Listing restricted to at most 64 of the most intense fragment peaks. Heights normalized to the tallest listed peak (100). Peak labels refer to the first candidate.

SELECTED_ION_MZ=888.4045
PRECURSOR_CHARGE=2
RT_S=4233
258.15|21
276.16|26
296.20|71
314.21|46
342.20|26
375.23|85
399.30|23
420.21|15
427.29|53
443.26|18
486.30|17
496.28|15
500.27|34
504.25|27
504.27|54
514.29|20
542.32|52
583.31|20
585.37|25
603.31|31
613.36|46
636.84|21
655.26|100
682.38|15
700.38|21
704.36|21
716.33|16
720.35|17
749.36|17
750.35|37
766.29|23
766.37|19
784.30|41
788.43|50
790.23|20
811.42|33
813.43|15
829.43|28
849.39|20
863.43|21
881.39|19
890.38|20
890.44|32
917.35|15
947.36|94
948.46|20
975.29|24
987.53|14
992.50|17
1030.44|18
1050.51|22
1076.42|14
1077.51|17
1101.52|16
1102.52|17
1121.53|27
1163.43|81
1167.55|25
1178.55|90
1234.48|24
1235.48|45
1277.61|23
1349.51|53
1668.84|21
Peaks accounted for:
  655.26 y5
  947.36 y7
  375.23 y3
  1163.43 y9
  296.20 b3-H2O
  504.27 y4
  1349.51 y11
  427.29 b4
  542.32 b5
  314.21 b3
  613.36 b6
  784.30 y6
  811.42 b8-H2O
  829.43 b8
  1121.53 b10
  276.16 y2
  342.20 internal LLD
  585.37 a6
  1234.48 y10
  766.29 y6-H2O
  399.30 a4
  700.38 b7
  258.15 y2-H2O
  992.50 b9
  682.38 b7-H2O
  1076.42 y8
Peptide: VTLLDASEYEC(triox)EVEK, 0.90
PTMs: trioxidation on C11; Share of listed intensity explained: 55%; Bond coverage: 11 of 14; Protein match: Band 4.1-like protein 1 (EPB41L1, Q9H4G0); Position in protein: 101-115; Taxon: Homo sapiens; Order not shown by the fragments: V1-L3, E14-K15

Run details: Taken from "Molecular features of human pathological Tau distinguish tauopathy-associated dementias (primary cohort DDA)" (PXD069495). Sample from Homo sapiens. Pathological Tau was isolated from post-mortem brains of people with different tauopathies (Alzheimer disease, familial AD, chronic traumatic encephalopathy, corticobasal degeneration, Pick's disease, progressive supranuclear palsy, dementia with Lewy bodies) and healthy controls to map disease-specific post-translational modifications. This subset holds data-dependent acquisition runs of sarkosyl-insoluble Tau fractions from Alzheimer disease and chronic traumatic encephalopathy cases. The sample: material: cerebral cortex; clinical group: chronic traumatic encephalopathy; extract: sarkosyl-insoluble fraction. The enzyme used for digestion was trypsin. For these measurements the instrument was timsTOF Pro.